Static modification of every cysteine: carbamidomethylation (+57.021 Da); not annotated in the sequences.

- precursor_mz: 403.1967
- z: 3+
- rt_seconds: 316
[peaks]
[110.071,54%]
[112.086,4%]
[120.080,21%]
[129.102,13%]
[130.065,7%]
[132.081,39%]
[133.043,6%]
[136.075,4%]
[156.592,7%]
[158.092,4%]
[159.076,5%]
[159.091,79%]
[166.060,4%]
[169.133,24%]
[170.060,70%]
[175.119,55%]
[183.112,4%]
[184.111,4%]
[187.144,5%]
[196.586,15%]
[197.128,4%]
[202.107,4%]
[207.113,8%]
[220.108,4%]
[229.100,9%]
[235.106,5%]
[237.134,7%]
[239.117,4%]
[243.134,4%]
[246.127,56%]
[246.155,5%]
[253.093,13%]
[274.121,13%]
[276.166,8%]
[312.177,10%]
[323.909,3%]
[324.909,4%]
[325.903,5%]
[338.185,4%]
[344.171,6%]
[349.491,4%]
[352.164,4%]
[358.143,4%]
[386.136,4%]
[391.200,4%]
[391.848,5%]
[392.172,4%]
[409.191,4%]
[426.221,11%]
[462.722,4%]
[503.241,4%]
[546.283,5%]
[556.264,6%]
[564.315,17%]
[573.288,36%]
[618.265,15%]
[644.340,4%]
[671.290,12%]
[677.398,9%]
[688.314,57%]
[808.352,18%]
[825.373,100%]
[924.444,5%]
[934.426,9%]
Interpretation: WPVHDFNHR
Reliability: 0.99
Modifications: none | Molecular formula: C56H74N18O13 | Precursor error: -0.0 ppm | Matched intensity: 57% | Backbone bonds with an ion: 7 of 8 | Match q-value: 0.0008 | Order not shown by the fragments: W1-P2
Peak annotations: 110.071: immonium H, 112.086: immonium R-NH3, 120.080: immonium F, 156.592: y2++, 158.092: y1-NH3, 159.091: immonium W, 169.133: PV-CO internal, 175.119: y1, 197.128: PV internal, 237.134: VH internal, 253.093: HD internal, 312.177: y2, 352.164: VHD internal, 409.191: y3-NH3, 426.221: y3, 462.722: y7++, 556.264: y4-NH3, 573.288: y4, 671.290: y5-NH3, 688.314: y5, 808.352: y6-NH3, 825.373: y6, 924.444: y7

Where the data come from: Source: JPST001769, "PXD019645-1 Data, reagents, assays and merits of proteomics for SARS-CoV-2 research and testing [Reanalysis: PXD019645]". Proteins were cut into peptides with trypsin. Mass spectrometer: Orbitrap Fusion Lumos.